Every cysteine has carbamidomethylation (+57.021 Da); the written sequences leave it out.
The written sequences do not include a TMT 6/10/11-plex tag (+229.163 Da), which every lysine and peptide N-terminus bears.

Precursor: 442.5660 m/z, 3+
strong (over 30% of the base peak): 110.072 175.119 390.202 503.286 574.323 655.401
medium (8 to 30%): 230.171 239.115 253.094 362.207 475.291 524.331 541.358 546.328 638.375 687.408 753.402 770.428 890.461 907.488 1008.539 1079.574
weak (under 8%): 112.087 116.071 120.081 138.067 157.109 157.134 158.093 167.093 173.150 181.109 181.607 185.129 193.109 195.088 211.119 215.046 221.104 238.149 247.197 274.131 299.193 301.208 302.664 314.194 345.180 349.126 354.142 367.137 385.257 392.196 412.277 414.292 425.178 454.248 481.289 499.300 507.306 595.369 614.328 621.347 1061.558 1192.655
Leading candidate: ALCFSSQQR
Certainty: favoured, 80%
Next best: none in contention
Measured neutral mass: 1324.676 Da
Marked peaks: b3 (574.32) | y1 (175.12) | intact tag (230.17) | a3 (546.33) | imm. F (120.08) | imm. R-NH3 (112.09) | y1-NH3 (158.09) | y1-H2O (157.11) | b2 (414.29) | b1 (301.21)

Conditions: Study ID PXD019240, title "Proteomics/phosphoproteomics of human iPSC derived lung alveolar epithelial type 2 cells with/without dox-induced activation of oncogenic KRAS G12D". The material is from Homo sapiens. Experimental condition: strain: iPSC line with NKX2-1 GFP and SFTPC tdTomato reporters; material: iPSC-derived alveolar epithelial type 2 cells; genotype: doxycycline-inducible KRAS G12D in AAVS1; extract: whole proteome; tmt mix: doxycycline vs vehicle. Proteins were digested with trypsin. Source instrument: Q Exactive HF-X. Charge deconvolution was applied to those fragments whose charge was readable.